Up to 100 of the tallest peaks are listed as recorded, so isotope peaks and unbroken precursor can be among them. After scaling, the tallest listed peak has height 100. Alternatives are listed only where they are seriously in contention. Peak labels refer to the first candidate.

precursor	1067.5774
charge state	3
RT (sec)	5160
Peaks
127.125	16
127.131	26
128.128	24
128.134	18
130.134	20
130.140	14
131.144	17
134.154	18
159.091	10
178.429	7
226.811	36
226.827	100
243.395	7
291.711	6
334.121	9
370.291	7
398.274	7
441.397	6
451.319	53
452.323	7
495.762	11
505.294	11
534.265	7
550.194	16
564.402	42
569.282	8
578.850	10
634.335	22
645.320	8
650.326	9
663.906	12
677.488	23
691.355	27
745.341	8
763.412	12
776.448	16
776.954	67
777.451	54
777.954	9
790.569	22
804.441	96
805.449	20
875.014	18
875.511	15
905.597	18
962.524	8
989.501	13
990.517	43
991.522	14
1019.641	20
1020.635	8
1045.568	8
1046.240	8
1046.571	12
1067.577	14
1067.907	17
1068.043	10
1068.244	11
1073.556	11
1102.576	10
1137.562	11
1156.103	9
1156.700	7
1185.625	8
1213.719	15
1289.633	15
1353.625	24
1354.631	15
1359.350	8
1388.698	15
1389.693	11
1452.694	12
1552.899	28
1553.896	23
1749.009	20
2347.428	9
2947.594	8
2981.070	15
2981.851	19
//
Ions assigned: 451.32 [y1 +K[TMTpro]] | 564.40 [y2 +I] | 677.49 [y3 +L] | 790.57 [y4 +L] | 905.60 [y5 +D] | 1019.64 [y6 +N] | 1156.70 [y7 +H] | 578.85 [y7++] | 1213.72 [y8 +G] | 663.91 [y9++ +L] | 1552.90 [y11 +PE] | 776.95 [y11++] | 1749.01 [y13 +PV] | 875.01 [y13++] | 505.29 [b2 +[TMTpro]-AE] | 634.34 [b3 +E] | 691.36 [b4 +G] | 804.44 [b5 +I] | 990.52 [b6 +W] | 1137.56 [b7 +M[Oxidation]] | 1353.63 [b9 +TD] | 1452.69 [b10 +V] | 1073.56 [b7-CH4SO] | 1289.63 [b9-CH4SO] | 1388.70 [b10-CH4SO] | 776.45 [a5] | 962.52 [a6] | 1046.24 [precursor-CH4SO+++] | 1067.58 [precursor+++] | 334.12 [int. WM[Oxidation]] | 534.27 [int. PELGH] | 550.19 [int. WM[Oxidation]TD] | 159.09 [immonium W] | 127.13 [reporter ion] | 127.13 [reporter ion] | 128.13 [reporter ion] | 128.13 [reporter ion] | 130.13 [reporter ion] | 130.14 [reporter ion] | 131.14 [reporter ion] | 134.15 [reporter ion] | 452.32 [y1 isotope] | 777.45 [y11++ isotope] | 777.95 [y11++ 2nd isotope] | 805.45 [b5 isotope] | 875.51 [y13++ isotope] | 991.52 [b6 isotope] | 1046.57 [precursor-CH4SO+++ isotope] | 1067.91 [precursor+++ isotope] | 1068.24 [precursor+++ 2nd isotope] | 1354.63 [b9 isotope] | 1389.69 [b10-CH4SO isotope] | 1553.90 [y11 isotope]
Best candidate: [TMTpro]-AEEGIWM[Oxidation]TDVPVPELGHNDLLIK[TMTpro] 0.99
Monoisotopic mass: 3199.7084 Da | Bonds covered: 18 of 22

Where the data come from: The proteins underwent trypsin digestion. Instrument | Orbitrap Fusion Lumos.